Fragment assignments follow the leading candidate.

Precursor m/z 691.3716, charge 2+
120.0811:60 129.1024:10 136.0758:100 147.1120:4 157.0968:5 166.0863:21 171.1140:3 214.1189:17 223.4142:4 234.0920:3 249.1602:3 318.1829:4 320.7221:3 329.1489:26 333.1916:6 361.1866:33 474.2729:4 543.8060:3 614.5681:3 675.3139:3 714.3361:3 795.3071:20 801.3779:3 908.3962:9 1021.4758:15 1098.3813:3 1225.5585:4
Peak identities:
166.0863 → y1 +F
329.1489 → y2 +Y
171.1140 → b2 +LG
120.0811 → imm(F)
136.0758 → imm(Y)
Interpretation: LGALATENGLLYF
Reliability: 90%
Close rivals: none found
Formula: C65H100N14O19
Matched intensity: 56%
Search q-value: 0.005
Protein match: Putative 5-formyltetrahydrofolate cyclo-ligase (NVIE_0889, A0A060HEJ4)
Organism: Nitrososphaera viennensis
Measured neutral mass: 1380.729 Da

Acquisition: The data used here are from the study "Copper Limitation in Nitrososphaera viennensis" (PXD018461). The origin of the sample is Nitrososphaera viennensis EN76. Conditions of this sample: strain: EN76; material: cells; treatment: copper limitation (TETA chelator); time: 13 days; extract: TRIzol protein extract. Cleaved with trypsin. Analysis was carried out on Q Exactive Plus. Charge deconvolution was applied to those fragments whose charge was readable.